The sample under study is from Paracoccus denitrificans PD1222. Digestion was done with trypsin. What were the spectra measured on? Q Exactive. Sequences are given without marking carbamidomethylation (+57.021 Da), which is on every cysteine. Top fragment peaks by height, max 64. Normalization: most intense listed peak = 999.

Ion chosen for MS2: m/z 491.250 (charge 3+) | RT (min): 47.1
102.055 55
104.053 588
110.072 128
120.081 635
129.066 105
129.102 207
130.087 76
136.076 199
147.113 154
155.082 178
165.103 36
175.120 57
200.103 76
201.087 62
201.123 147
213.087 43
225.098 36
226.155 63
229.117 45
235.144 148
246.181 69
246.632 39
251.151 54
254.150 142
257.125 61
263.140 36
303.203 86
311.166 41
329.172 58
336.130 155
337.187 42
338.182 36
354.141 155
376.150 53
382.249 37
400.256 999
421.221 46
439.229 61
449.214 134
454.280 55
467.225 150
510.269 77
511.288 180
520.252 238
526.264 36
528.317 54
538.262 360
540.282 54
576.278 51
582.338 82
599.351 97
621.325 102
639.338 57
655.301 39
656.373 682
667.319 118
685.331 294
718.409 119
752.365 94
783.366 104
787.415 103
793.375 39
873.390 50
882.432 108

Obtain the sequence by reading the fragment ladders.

With m/z 491.250 and charge 3+, the precursor has a neutral mass of 1470.728 Da.

y ladder as read from the C-terminus, with water plus a proton (19.018) as the base:
y1 147.113: +128.095 = K
y2 246.181: +99.068 = V
y3 303.203: +57.022 = G
y4 400.256: +97.053 = P
y5 528.317: +128.061 = Q
y6 599.351: +71.034 = A
y7 656.373: +57.022 = G
y8 787.415: +131.042 = M
Gap from the last y ion to MH+: 684.32 = a gap (residues unknown)

The b-ion series, read from the N-terminus, with a start of 1.007 (one proton):
b 354.141: +353.134 = a gap (residues unknown)
b 467.225: +113.084 = L/I
b 538.262: +71.037 = A
b 685.331: +147.069 = F
b 873.390: +188.059 = a gap that fits G + M (order open)

From these steps alone: [gap 353.134]LAFMGAQPGVK. L stands for leucine or isoleucine, which have the same mass.

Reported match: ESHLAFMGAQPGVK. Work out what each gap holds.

353.134 Da is ESH, whose residues add up to 353.134.
The peptide's calculated mass is 1470.729 Da.

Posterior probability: 99%
Fragment ions: {"102.055": "a1", "104.053": "imm M", "110.072": "imm H", "120.081": "imm F", "129.066": "int. GA", "129.102": "y1-H2O", "130.087": "y1-NH3", "147.113": "y1", "155.082": "int. PG", "200.103": "int. AQ", "225.098": "int. SH", "246.181": "y2", "251.151": "int. HL", "254.150": "int. PGV", "257.125": "int. GAQ", "303.203": "y3", "336.130": "b3-H2O", "338.182": "int. SHL", "354.141": "b3", "400.256": "y4", "439.229": "a4", "449.214": "b4-H2O", "467.225": "b4", "510.269": "a5", "511.288": "y5-NH3", "520.252": "b5-H2O", "528.317": "y5", "538.262": "b5", "599.351": "y6", "656.373": "y7", "667.319": "b6-H2O", "685.331": "b6", "787.415": "y8", "873.390": "b8"}
Probably mixed in: RPTVQVGDPFTEK [z=3] - b4 454.280, b5 582.338, y5 621.325, y7 793.375